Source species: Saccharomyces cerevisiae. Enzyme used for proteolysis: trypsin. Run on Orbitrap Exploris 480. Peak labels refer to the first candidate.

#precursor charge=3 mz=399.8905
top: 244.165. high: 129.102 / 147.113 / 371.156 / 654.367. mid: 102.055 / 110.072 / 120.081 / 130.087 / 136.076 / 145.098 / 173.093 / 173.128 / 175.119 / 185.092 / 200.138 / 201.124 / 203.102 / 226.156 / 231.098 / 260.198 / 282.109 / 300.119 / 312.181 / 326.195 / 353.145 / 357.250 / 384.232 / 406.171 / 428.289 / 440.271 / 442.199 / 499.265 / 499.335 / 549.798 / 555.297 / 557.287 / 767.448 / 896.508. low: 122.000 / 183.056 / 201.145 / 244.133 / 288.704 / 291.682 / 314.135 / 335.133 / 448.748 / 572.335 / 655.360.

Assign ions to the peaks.
  102.055 imm(E)
  110.072 imm(H)
  173.128 a2
  175.119 y1
  201.124 b2
  312.181 y2
  384.232 y6++
  440.271 y3
  448.748 y7++
  549.798 y9++
  555.297 y4
  654.367 y5
  767.448 y6
  896.508 y7

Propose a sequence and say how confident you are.
VTTELVDKHR
Assignment confidence: 99%
Alternative assignments: none

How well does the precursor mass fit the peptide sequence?
From the calculated m/z, 399.8911, an error of -1.4 ppm follows.

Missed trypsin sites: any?
Cleavage did not occur after K8; the total is 1.

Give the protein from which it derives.
rRNA methyltransferase 1, mitochondrial (MRM1, P25270), residues 166 to 175.